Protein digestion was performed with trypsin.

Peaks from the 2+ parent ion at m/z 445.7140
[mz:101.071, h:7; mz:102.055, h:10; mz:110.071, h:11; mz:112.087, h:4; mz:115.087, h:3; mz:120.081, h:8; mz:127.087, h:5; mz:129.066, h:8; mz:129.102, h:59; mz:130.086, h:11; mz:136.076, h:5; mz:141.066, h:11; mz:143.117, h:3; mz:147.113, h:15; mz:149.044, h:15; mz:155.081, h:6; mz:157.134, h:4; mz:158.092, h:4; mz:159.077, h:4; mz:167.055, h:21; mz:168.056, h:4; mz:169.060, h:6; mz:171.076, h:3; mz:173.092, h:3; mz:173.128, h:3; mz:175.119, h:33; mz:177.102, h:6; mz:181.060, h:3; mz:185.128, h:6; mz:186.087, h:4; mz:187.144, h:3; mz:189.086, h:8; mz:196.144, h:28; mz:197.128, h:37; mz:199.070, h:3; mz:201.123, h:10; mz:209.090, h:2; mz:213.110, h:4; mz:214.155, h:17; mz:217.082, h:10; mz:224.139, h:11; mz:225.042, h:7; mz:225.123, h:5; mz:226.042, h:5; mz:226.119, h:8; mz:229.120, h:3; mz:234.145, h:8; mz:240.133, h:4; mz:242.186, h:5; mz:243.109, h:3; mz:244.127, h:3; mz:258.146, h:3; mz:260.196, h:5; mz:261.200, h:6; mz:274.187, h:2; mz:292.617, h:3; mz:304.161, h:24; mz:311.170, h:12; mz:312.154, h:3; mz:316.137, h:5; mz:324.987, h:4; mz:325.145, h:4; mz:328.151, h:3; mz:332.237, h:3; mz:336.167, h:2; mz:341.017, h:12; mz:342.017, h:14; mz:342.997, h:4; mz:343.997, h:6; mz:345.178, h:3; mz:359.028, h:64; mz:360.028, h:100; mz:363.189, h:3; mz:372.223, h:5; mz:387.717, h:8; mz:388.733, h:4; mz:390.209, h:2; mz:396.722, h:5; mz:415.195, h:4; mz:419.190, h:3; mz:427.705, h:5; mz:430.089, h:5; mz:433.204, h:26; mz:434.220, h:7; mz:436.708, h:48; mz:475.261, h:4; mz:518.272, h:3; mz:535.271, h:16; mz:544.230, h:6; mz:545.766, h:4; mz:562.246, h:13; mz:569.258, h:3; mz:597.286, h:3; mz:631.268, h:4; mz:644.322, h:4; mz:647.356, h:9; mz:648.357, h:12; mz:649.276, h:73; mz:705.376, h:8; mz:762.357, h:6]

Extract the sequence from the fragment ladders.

For the precursor at m/z 445.7140 in charge state 2+, the neutral mass is 889.413 Da.

y series, reading in from the C-terminus, initial value water plus a proton (19.018):
y1 175.119: +156.101 = R
y2 304.161: +129.042 = E
y3 433.204: +129.043 = E
y4 562.246: +129.042 = E
y5 649.276: +87.030 = S
y6 762.357: +113.081 = L/I
Delta (MH+ - last y): 128.06 = Q

The peptide QLSEEER is the match, with a theoretical mass of 889.414 Da. Telling L from I takes more than these masses.

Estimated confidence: confident
Peaks accounted for: 101.071 -> a1, 102.055 -> imm(E), 112.087 -> imm(R-NH3), 158.092 -> y1-NH3, 175.119 -> y1, 214.155 -> a2, 224.139 -> b2-H2O, 225.123 -> b2-NH3, 304.161 -> y2, 311.170 -> b3-H2O, 312.154 -> b3-NH3, 316.137 -> y5-H2O 2+, 325.145 -> y5 2+, 415.195 -> y3-H2O, 433.204 -> y3, 436.708 -> parent-H2O 2+, 544.230 -> y4-H2O, 562.246 -> y4, 569.258 -> b5-H2O, 631.268 -> y5-H2O, 649.276 -> y5, 762.357 -> y6